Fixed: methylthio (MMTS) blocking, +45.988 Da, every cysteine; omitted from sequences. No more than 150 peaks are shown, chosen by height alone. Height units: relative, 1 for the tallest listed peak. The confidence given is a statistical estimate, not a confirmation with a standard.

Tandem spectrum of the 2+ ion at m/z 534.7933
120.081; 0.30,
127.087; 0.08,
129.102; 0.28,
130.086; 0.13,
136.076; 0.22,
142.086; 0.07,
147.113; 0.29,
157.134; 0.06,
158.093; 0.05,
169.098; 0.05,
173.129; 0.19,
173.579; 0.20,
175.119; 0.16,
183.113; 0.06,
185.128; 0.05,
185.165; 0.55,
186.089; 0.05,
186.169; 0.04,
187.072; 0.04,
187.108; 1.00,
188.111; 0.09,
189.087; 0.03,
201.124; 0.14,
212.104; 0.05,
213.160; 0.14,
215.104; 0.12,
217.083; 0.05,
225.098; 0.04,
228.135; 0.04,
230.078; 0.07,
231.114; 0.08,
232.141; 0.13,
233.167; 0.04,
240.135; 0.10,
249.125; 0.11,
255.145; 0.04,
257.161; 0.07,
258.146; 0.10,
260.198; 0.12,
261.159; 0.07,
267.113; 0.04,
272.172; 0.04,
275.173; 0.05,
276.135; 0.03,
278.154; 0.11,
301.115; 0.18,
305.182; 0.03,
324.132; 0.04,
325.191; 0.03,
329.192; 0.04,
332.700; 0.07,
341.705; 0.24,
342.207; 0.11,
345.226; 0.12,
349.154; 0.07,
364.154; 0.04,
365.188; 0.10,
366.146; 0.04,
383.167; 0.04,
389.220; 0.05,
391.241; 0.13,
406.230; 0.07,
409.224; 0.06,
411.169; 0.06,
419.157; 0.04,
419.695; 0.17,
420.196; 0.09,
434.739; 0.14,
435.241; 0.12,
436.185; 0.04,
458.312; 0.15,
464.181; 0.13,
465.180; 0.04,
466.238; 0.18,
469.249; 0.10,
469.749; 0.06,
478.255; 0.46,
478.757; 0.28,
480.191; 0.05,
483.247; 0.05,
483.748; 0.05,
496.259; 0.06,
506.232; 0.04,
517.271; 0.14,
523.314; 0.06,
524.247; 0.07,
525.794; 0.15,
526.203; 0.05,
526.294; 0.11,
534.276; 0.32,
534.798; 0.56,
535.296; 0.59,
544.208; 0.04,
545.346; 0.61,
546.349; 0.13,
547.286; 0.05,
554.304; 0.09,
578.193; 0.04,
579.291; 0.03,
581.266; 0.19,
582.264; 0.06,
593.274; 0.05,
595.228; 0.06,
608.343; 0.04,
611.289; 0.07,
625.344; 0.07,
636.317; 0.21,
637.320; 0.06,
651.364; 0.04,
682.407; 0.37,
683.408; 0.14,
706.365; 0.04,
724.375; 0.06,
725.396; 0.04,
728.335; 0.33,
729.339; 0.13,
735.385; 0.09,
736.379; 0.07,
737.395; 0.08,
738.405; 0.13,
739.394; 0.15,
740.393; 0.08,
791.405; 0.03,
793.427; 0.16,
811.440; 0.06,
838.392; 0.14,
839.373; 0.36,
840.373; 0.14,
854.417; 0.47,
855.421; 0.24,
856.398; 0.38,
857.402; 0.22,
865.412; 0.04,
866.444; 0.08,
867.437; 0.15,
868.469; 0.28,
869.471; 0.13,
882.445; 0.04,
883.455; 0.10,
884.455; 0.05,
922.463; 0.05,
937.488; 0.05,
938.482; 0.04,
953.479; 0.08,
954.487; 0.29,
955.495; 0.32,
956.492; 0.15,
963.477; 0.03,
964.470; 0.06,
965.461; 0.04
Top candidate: LSGEHSIIGR - near certain
Modified residues: none; Calculated mass: 1067.5724 Da; Precursor mass error: -0.3 ppm; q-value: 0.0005; Protein's organism: Mus musculus; Neutral mass: 1067.572 Da; Cleavage: one end was not made by the enzyme
Labelled peaks:
m/z 545.346: y5
m/z 535.296: prec^2+ M+1
m/z 534.798: prec^2+
m/z 478.255: y9^2+
m/z 682.407: y6
m/z 955.495: y9
m/z 868.469: y8
m/z 478.757: y9^2+ M+1
m/z 341.705: y6^2+
m/z 173.129: a2
m/z 793.427: y7-H2O
m/z 175.119: y1
m/z 956.492: y9 M+1
m/z 458.312: y4
m/z 525.794: prec-H2O^2+
m/z 434.739: y8^2+
m/z 201.124: b2
m/z 683.408: y6 M+1
m/z 869.471: y8 M+1
m/z 546.349: y5 M+1
m/z 232.141: y2
m/z 345.226: y3
m/z 435.241: y8^2+ M+1
m/z 526.294: prec-H2O^2+ M+1
m/z 342.207: y6^2+ M+1
m/z 240.135: b3-H2O
m/z 469.249: y9-H2O^2+
m/z 258.146: b3
m/z 524.247: b5
m/z 611.289: b6
m/z 332.700: y6-H2O^2+
m/z 406.230: y7^2+
m/z 469.749: y9-H2O^2+ M+1
m/z 183.113: b2-H2O
m/z 724.375: b7
m/z 811.440: y7
m/z 937.488: y9-H2O
m/z 158.093: y1-NH3
m/z 593.274: b6-H2O
m/z 706.365: b7-H2O
m/z 506.232: b5-H2O
m/z 324.132: int(GEH)

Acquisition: Sample: Mus musculus. Sample conditions: material: lacrimal gland; strain: BALB/c; health: healthy control; time: 38 weeks of age; extract: urea lysate, S-Trap tryptic digest. The digest was prepared with trypsin. Instrument used: Orbitrap Fusion ETD. Fragmentation used: HCD.